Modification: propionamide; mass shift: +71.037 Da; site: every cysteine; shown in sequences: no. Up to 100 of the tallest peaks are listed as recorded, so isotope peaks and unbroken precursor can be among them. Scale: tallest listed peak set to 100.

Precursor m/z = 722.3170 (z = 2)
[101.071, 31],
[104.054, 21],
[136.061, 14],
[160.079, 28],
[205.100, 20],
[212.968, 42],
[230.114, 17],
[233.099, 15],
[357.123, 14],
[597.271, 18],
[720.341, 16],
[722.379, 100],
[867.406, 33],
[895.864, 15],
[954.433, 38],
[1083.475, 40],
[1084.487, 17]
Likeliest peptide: MTQESFQENAMK
Estimated probability: 90%
Mods: none
Calculated monoisotopic mass: 1442.6170 Da
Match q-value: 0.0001
Protein match: Sad1 and UNC84 domain containing 2 (SUN2, F6PTU3)
Position in protein: 506-517
Marked peaks:
101.071  imm Q
104.054  imm M
205.100  a2+
230.114  int. TQ
233.099  b2+
597.271  y10-H2O++
720.341  y6+
867.406  y7+
954.433  y8+
1083.475  y9+
1084.487  y9+ isotope

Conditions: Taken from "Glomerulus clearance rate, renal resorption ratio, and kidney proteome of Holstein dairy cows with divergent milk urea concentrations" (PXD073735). Species of origin: Bos taurus. The sample: strain: German Holstein; material: kidney cortex and medulla; medium: total mixed ration, 15% crude protein. enzyme=trypsin. Instrument: Q Exactive HF.